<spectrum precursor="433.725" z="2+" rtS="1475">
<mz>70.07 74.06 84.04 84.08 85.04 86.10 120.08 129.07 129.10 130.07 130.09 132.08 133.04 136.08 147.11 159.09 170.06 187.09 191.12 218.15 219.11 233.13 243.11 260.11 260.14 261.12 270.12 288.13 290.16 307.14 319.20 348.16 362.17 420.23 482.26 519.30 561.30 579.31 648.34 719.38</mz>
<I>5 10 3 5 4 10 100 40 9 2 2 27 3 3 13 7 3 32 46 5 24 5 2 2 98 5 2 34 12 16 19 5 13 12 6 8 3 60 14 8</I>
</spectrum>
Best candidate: FAEVLC(cam)K [99%]
Molecular formula: C39H63N9O11S
Calculated monoisotopic mass: 865.4368 Da
From protein: Amidophosphoribosyltransferase (PSYICH_LOCUS7445, A0A9P0G812)
Position in protein: 378-384
Organism: Psylliodes chrysocephalus
Fragment ions: 84.04 imm. E-H2O | 84.08 imm. K-NH3 | 86.10 imm. L/I | 120.08 imm. F | 129.10 y1-H2O | 130.09 y1-NH3 | 133.04 imm. C(cam) | 147.11 y1 | 191.12 a2 | 219.11 b2 | 307.14 y2 | 348.16 b3 | 420.23 y3 | 519.30 y4 | 648.34 y5 | 719.38 y6

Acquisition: Organism(s): Psylliodes chrysocephalus. The sample was digested using trypsin. MS2 spectra: HCD, acquired on Q Exactive.